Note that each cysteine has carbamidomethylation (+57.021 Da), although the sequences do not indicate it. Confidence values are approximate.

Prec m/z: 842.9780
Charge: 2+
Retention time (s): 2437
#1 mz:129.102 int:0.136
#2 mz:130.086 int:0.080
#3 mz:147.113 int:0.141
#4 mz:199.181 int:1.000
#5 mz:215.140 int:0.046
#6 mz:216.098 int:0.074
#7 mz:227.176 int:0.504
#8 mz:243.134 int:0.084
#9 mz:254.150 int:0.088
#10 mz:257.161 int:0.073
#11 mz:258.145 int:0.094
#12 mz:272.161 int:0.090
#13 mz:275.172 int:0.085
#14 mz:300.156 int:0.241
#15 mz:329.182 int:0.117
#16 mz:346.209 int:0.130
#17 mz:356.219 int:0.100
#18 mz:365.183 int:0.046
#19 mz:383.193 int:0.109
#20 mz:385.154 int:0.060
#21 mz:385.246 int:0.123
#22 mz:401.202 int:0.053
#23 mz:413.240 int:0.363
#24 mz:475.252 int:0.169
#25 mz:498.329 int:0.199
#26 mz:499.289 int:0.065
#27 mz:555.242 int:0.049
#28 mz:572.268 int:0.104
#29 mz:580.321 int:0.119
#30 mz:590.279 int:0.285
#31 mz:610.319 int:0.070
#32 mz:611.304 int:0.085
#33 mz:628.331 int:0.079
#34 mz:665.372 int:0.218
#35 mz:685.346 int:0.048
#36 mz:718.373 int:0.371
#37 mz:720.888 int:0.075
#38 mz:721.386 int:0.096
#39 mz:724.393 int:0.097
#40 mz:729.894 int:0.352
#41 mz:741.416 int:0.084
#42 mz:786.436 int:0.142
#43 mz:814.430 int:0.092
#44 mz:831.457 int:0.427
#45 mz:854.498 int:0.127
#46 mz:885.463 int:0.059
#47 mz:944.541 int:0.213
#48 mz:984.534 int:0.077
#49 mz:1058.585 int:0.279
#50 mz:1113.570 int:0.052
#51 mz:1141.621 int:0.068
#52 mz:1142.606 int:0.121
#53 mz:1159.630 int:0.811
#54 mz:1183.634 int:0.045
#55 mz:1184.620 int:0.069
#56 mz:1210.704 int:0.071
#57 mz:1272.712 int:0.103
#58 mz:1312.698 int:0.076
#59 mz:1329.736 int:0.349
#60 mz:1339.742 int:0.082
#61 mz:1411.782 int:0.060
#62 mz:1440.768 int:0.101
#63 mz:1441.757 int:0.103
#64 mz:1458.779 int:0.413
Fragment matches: 129.102 [y1-H2O+], 130.086 [y1-NH3+], 147.113 [y1+], 199.181 [a2+], 215.140 [int IT], 216.098 [int TN], 227.176 [b2+], 243.134 [int IE], 254.150 [int GIT-H2O], 257.161 [y2-H2O+], 258.145 [y2-NH3+], 272.161 [int GIT], 275.172 [y2+], 300.156 [int IEG], 329.182 [y3-NH3+], 346.209 [y3+], 356.219 [b3+], 385.246 [a4+], 401.202 [int EGIT], 413.240 [b4+], 475.252 [y4+], 572.268 [y5-H2O+], 580.321 [y10++], 590.279 [y5+], 665.372 [y12++], 718.373 [y6+], 720.888 [y13-H2O++], 721.386 [y13-NH3++], 724.393 [b7-NH3+], 729.894 [y13++], 741.416 [b7+], 786.436 [y14++], 814.430 [y7-NH3+], 831.457 [y7+], 854.498 [b8+], 944.541 [y8+], 1058.585 [y9+], 1141.621 [y10-H2O+], 1142.606 [y10-NH3+], 1159.630 [y10+], 1210.704 [b11+], 1272.712 [y11+], 1329.736 [y12+], 1339.742 [b12+], 1440.768 [y13-H2O+], 1441.757 [y13-NH3+], 1458.779 [y13+]
Top hit: LIEGITNIIKDEAQK
Reliability: very strong, 99%
Modified residues: none
Monoisotopic mass: 1683.9407 Da
Precursor mass error: +0.4 ppm
Backbone bonds with an ion: 14 of 14
Stretches of unproven order: none

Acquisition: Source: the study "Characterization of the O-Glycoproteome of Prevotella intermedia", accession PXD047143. Organism: Prevotella intermedia ATCC 25611 = DSM 20706. The protease used was trypsin. The instrument was Orbitrap Fusion Lumos.